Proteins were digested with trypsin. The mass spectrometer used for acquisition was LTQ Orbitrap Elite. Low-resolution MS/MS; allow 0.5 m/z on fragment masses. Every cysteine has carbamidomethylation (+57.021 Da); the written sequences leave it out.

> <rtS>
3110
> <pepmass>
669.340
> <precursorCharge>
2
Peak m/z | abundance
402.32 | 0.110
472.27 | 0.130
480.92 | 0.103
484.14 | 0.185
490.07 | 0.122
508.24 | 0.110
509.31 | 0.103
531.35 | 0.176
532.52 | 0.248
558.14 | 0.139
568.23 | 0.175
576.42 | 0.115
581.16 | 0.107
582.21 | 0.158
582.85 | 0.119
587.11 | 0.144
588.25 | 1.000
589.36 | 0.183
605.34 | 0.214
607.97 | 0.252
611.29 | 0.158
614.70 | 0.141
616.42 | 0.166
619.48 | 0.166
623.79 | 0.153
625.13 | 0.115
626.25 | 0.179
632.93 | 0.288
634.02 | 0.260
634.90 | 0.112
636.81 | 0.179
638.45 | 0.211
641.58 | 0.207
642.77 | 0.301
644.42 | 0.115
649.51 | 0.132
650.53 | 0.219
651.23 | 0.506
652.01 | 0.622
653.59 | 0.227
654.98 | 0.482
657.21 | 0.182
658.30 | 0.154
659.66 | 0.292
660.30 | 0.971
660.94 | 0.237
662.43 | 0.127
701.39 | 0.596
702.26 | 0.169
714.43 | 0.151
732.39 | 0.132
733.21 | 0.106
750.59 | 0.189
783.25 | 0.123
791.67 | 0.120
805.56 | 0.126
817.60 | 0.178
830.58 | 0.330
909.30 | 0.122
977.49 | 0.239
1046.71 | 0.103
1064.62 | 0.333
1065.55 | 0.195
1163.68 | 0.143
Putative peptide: SSVSFEIGEQVR
ID confidence: confident, 99%
PTMs: none
Molecular formula: C57H92N16O21
Intensity explained: 34%
Backbone bonds with an ion: 7 of 11
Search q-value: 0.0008
Stretches of unproven order: S1-V3, Q10-R12
Assignments: y3 = 402.32, b5 = 508.24, y4 = 531.35, y5 = 588.25, y5 isotope = 589.36, parent-18^2+ = 660.30, y6 = 701.39, y6 isotope = 702.26, b7-18 = 732.39, b7 = 750.59, y7 = 830.58, y8 = 977.49, y9 = 1064.62, y9 isotope = 1065.55, y10 or b11 = 1163.68